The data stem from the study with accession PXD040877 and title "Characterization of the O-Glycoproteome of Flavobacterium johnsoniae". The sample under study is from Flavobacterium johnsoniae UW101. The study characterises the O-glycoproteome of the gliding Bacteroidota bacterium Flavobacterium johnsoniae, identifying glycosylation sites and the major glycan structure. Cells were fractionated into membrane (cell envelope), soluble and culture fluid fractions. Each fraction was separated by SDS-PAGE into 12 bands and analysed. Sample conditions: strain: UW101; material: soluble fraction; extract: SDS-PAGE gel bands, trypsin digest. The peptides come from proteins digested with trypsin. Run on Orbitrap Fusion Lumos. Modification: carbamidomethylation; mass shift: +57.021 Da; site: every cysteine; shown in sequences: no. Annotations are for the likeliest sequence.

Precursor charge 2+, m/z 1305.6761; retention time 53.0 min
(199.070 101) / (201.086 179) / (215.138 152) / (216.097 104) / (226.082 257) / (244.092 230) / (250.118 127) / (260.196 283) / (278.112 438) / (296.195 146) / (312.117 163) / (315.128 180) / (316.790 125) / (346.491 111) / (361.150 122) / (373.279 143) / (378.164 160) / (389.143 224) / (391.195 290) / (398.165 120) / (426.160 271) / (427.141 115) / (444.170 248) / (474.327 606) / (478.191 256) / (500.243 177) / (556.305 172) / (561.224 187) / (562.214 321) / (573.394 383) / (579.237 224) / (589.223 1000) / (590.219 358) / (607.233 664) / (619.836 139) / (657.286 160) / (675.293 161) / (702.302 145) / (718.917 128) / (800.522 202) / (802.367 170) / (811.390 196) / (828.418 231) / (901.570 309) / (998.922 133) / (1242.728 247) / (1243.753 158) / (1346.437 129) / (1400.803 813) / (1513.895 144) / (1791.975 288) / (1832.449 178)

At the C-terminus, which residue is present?
Lysine (K)

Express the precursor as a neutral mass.
Multiplying (m/z − 1.00728) by 2 gives a neutral mass of 2609.338 Da.

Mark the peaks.
260.196 (y2); 373.279 (y3); 474.327 (y4); 573.394 (y5); 800.522 (y7); 901.570 (y8); 1242.728 (y11); 1400.803 (y13); 1513.895 (y14); 1791.975 (y16); 201.086 (b2); 444.170 (b4); 607.233 (b5); 312.117 (b3-H2O); 426.160 (b4-H2O); 427.141 (b4-NH3); 589.223 (b5-H2O); 702.302 (b6-H2O); 579.237 (a5); 215.138 (int. LT); 216.097 (int. TN); 226.082 (int. EN-H2O); 244.092 (int. EN); 250.118 (int. NY-CO); 278.112 (int. NY); 315.128 (int. AEN); 378.164 (int. VDY); 391.195 (int. NYI); 478.191 (int. AENY)

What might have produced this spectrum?
EAENYIVDYISANNLTNIVTLLK (99%)

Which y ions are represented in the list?
y2, y3, y4, y5, y7, y8, y11, y13, y14 and y16.

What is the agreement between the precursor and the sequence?
The computed m/z is 1305.6867; the error is therefore -8.1 ppm.

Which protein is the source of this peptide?
Uncharacterized protein (Fjoh_3721, A5FDI6), residues 60 to 82.